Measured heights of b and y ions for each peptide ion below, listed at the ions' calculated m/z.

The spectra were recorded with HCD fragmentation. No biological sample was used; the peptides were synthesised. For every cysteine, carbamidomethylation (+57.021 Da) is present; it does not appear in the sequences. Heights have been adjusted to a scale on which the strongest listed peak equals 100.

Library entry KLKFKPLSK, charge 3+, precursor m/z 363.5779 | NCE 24
147.113 15 y1
222.644 78 y4++
234.145 24 y2
242.186 13 b2
286.692 3 y5++
323.226 26 b5++
347.229 15 y3
360.226 7 y6++
370.281 4 b3
371.752 3 b6++
424.274 36 y7++
428.294 7 b7++
444.282 91 y4
471.810 18 b8++
480.816 100 y8++
517.350 22 b4
572.377 5 y5
645.445 9 b5
719.445 19 y6
847.540 1 y7

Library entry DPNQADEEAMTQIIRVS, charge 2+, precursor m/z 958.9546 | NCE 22
106.050 2 y1
205.118 3 y2
213.087 4 b2
327.130 4 b3
361.219 52 y3
455.188 27 b4
474.303 30 y4
526.226 27 b5
587.388 21 y5
641.253 11 b6
715.446 15 y6
770.295 12 b7
795.893 12 y14++
852.915 11 y15++
856.899 48 b15++
899.338 12 b8
901.441 19 y16++
906.433 100 b16++
947.534 18 y8
970.375 13 b9
1018.571 18 y9
1147.614 12 y10
1202.463 8 b11
1276.657 5 y11
1330.522 4 b12
1391.683 13 y12
1443.606 6 b13
1462.721 6 y13

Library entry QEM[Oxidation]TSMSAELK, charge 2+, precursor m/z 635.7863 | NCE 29
147.113 71 y1
258.108 31 b2
260.197 67 y2
389.239 9 y3
405.144 7 b3
460.277 29 y4
507.236 7 y9++
547.309 74 y5
678.349 65 y6
765.381 100 y7
866.429 96 y8
1013.464 46 y9

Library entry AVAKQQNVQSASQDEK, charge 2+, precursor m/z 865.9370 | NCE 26
147.113 4 y1
171.113 5 b2
242.150 4 b3
276.155 46 y2
370.245 17 b4
391.182 13 y3
498.303 26 b5
519.241 11 y4
606.273 34 y5
626.362 14 b6
677.310 18 y6
740.405 5 b7
745.366 49 y13++
764.342 44 y7
780.884 100 y14++
792.884 5 b15++
839.473 30 b8
892.401 43 y8
967.532 30 b9
991.469 16 y9
1054.564 9 b10
1105.512 32 y10
1125.601 16 b11
1212.633 6 b12
1233.571 42 y11
1340.692 5 b13
1361.629 31 y12
1455.719 23 b14

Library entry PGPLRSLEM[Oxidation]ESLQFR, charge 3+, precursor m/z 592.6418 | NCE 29
155.081 20 b2
175.119 5 y1
252.134 1 b3
261.163 2 b5++
282.169 1 y4++
304.679 1 b6++
322.187 6 y2
325.685 1 y5++
361.221 3 b7++
365.218 1 b4
425.743 10 b8++
450.246 13 y3
463.724 4 y7++
499.260 10 b9++
521.319 1 b5
563.330 15 y4
563.782 9 b10++
584.787 1 y9++
607.298 6 b11++
608.352 1 b6
650.362 23 y5
663.840 1 b12++
706.354 5 y11++
721.436 4 b7
727.869 2 b13++
762.896 6 y12++
779.405 41 y6
801.403 1 b14++
811.422 57 y13++
839.933 100 y14++
850.478 9 b8
926.440 6 y7
997.514 1 b9
1055.483 2 y8
1126.556 1 b10
1255.599 1 y10
1326.672 1 b12

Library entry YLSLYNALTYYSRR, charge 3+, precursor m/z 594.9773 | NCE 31
175.119 6 y1
277.155 8 b2
364.187 2 b3
515.277 3 y8++
572.299 5 y9++
653.831 17 y10++
710.373 11 y11++
753.889 100 y12++
754.377 73 b6
810.431 12 y13++
845.426 1 y6

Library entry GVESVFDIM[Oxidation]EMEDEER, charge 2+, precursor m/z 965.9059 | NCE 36
157.097 100 b2
175.119 65 y1
286.140 38 b3
304.162 61 y2
373.172 43 b4
433.204 93 y3
548.231 45 y4
677.274 33 y5
808.314 57 y6
937.357 70 y7
1084.392 40 y8
1197.476 24 y9
1312.503 23 y10
1459.572 30 y11

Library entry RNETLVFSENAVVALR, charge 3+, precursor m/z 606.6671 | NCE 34
175.119 27 y1
288.203 8 y2
357.201 4 b6++
359.240 24 y3
400.194 5 b3
458.309 61 y4
474.251 3 b8++
501.242 15 b4
557.377 61 y5
595.794 2 b10++
614.326 70 b5
628.414 30 y6
631.312 16 b11++
713.394 100 b6
742.457 42 y7
822.441 2 b15++
860.462 28 b7
871.500 15 y8
947.495 10 b8
958.532 23 y9
1076.537 12 b9
1105.600 12 y10
1190.580 3 b10
1261.617 2 b11